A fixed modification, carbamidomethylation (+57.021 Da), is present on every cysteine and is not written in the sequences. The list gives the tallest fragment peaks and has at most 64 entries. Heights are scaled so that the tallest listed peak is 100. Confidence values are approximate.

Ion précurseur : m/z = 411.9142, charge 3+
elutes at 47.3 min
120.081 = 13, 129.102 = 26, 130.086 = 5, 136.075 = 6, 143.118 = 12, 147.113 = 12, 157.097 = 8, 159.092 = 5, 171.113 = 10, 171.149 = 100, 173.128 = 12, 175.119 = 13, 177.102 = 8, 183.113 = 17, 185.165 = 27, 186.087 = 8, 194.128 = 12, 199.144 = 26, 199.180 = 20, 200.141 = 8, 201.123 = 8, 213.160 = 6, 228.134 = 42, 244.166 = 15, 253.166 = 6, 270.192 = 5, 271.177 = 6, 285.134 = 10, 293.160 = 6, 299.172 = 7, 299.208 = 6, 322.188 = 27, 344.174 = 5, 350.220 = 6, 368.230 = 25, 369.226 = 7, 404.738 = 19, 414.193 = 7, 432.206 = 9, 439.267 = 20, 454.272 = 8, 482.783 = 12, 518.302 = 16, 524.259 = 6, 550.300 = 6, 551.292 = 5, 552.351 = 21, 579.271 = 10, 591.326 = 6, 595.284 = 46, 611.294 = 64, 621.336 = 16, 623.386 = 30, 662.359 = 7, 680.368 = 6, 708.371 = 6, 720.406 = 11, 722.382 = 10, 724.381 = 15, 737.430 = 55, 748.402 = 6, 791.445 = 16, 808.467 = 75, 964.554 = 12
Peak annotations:
147.113  y1
244.166  y2
157.097  y3++
964.554  y9
482.783  y9++
322.188  y9+++
270.192  b2
808.467  b7
404.738  b7++
129.102  y1-H2O
130.086  y1-NH3
253.166  b2-NH3
791.445  b7-NH3
First choice: LRLNPDVLS[Dehydrated]PK (0.90)
Formula: C56H96N16O15 | Calculated monoisotopic mass: 1232.7241 Da | Matched intensity: 23% | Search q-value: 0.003 | Taxon: Homo sapiens | Stretches of unproven order: L1-R2, L3-V7

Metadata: The sample was obtained from Homo sapiens. Recorded for this sample: material: retinal pigment epithelium, organelle-enriched fraction; clinical group: early AMD (Minnesota Grading System stage 2). Cleaved with trypsin. The experiment used Orbitrap Fusion Lumos as its mass spectrometer.